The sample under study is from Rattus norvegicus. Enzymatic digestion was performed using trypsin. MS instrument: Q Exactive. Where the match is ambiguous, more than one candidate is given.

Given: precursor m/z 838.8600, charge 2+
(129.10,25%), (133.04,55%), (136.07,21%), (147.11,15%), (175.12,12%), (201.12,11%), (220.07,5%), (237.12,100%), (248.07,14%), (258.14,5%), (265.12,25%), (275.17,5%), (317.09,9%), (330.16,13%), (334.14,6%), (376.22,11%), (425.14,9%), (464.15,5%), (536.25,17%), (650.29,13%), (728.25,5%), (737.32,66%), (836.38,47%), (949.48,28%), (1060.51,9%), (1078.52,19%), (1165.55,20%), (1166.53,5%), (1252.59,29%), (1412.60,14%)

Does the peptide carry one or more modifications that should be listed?
Yes, the peptide is modified: carbamidomethylation on C3 and carbamidomethylation on C11.

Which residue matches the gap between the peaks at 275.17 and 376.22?
The residue matching the gap of 101.05 is threonine (T), residue mass 101.05.

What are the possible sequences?
  TYC(cam)SSELVSNC(cam)TQK, confident

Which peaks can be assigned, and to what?
- y1-H2O, 129.10
- Imm-C(cam), 133.04
- Imm-Y, 136.07
- y1, 147.11
- internal-C(cam)S-CO, 220.07
- a2, 237.12
- internal-C(cam)S, 248.07
- y2-NH3, 258.14
- b2, 265.12
- y2, 275.17
- internal-SEL, 330.16
- y3, 376.22
- b3, 425.14
- internal-C(cam)SSE, 464.15
- y4, 536.25
- y5, 650.29
- b6, 728.25
- y6, 737.32
- y7, 836.38
- y8, 949.48
- y9-H2O, 1060.51
- y9, 1078.52
- y10, 1165.55
- y11, 1252.59
- y12, 1412.60